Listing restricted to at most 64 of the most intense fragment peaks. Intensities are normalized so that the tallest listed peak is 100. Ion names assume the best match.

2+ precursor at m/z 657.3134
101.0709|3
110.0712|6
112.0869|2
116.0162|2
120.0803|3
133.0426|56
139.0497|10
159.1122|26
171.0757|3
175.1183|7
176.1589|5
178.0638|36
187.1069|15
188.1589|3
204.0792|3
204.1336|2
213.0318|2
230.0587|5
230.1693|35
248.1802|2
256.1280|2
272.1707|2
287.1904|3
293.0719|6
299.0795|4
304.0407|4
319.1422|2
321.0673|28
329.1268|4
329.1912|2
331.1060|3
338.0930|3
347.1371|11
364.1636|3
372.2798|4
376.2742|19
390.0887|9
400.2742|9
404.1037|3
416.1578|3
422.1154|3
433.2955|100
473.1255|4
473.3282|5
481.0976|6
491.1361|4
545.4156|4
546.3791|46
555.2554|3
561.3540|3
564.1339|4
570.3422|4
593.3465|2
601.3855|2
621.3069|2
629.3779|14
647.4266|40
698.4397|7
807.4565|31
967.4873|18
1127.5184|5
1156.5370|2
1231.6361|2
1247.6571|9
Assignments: {"y1": 376.2742, "y2": 433.2955, "y3": 546.3791, "y4": 647.4266, "y5": 807.4565, "y6": 967.4873, "y7": 1127.5184, "b2": 187.1069, "b3": 347.1371, "y7-H2O^2+": 555.2554, "b3-H2O": 329.1268, "a2": 159.1122, "a3": 319.1422, "internal C(+57.02)C(+57.02)-CO": 293.0719, "internal C(+57.02)C(+57.02)": 321.0673, "internal C(+57.02)C(+57.02)T-H2O": 404.1037, "internal C(+57.02)C(+57.02)T": 422.1154, "internal C(+57.02)C(+57.02)C(+57.02)": 481.0976, "C(cam) immonium": 133.0426, "whole tag": 230.1693}
Peptide: SVC(+57.02)C(+57.02)C(+57.02)TLGK(+229.16)
Confidence in the match: 99%
Chemical formula: C49[13C]4H93N14[15N]O17S3
Calculated monoisotopic mass: 1312.6141 Da
Intensity explained: 68%
Taxon: Nematostella vectensis
Residues whose order the peaks leave open: S1-V2

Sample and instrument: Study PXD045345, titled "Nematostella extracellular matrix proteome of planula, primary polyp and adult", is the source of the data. Source organism: Nematostella vectensis. Conditions of this sample: material: decellularized mesoglea (extracellular matrix). Protease used: trypsin. Instrument | Q Exactive.